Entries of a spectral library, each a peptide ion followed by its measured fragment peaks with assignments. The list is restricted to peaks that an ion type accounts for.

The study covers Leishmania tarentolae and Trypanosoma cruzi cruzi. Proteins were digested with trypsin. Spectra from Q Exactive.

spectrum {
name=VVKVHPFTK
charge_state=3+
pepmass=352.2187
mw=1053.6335
#mz,norm. int.,annotation
84.081,66,immonium K-NH3
101.108,4,immonium K
110.072,26,immonium H
129.102,100,y1-H2O
130.086,20,y1-NH3
147.113,27,y1
171.150,35,a2
199.145,5,b2
246.645,15,y4++
248.160,19,y2
365.230,11,internal-KVH
395.230,10,y3
428.756,14,y7++
474.268,6,y4-H2O
478.289,5,y8++
492.281,34,y4
611.329,8,y5-H2O
629.339,5,y5
728.408,11,y6
}
Conf.: near certain

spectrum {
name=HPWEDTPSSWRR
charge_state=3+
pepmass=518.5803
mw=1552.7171
#mz,norm. int.,annotation
110.072,100,immonium H
112.087,4,immonium R-NH3
159.092,5,immonium W
175.119,14,y1
235.119,27,b2
256.145,8,internal-PW-CO
284.140,8,internal-PW
316.131,2,internal-WE
403.188,5,b3-H2O
413.185,1,internal-PWE
445.236,4,y7++
528.210,5,internal-PWED
567.276,1,y9++
587.313,2,y4-NH3
647.259,6,b5-H2O
660.315,2,y10++
665.272,1,b5
674.338,3,y5-NH3
708.841,2,y11++
748.317,2,b6-H2O
771.389,4,y6-NH3
788.424,3,y6
872.434,1,y7-NH3
889.480,2,y7
987.464,1,y8-NH3
1116.531,1,y9-NH3
}
Conf.: near certain

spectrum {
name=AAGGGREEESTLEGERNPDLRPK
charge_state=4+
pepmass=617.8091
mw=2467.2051
#mz,norm. int.,annotation
226.154,2,y2-H2O
244.164,2,y2
400.263,2,y3
498.293,2,y8++
513.351,27,y4
591.324,13,y10++
647.338,2,y11-NH3++
655.844,13,y11++
712.381,7,y12++
712.886,8,y12++ isotope
725.422,2,y6
757.041,5,y20+++
757.375,10,y20+++ isotope
762.912,3,y13++
776.053,43,y21+++
776.384,100,y21+++ isotope
799.731,9,y22+++
800.065,26,y22+++ isotope
806.412,3,y14++
806.920,4,y14++ isotope
839.465,2,y7
857.370,3,b9
1045.456,2,b11
}
Conf.: near certain

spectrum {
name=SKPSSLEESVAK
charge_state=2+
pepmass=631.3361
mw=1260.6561
#mz,norm. int.,annotation
129.103,100,y1-H2O
147.113,3,y1
157.098,3,internal-PS-CO
171.113,4,internal-VA
185.094,4,internal-PS
198.125,7,b2-H2O
199.108,3,b2-NH3
216.135,23,b2
218.151,6,y2
404.250,4,y4
514.254,2,b10-NH3++
523.775,4,y10++
533.291,2,y5
862.449,6,y8
949.477,7,y9
1046.538,34,y10
}
Conf.: near certain

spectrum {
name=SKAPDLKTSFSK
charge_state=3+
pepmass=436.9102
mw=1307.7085
#mz,norm. int.,annotation
120.081,4,immonium F
129.102,100,y1-H2O
130.086,4,y1-NH3
141.102,7,internal-AP-CO
147.112,6,y1
169.096,6,internal-AP
199.107,3,b2-NH3
213.087,11,internal-PD
216.134,16,b2
234.145,9,y2
242.186,4,internal-LK
269.161,5,b3-H2O
284.124,10,internal-APD
287.171,10,b3
349.196,6,y6++
381.213,4,y3
405.739,7,y7++
468.239,4,y4
499.249,8,b5
502.772,6,y9-H2O++
511.779,23,y9++
547.295,15,y10++
551.283,3,y5-H2O
569.292,27,y5
697.386,9,y6
810.466,7,y7
925.495,6,y8
}
Conf.: near certain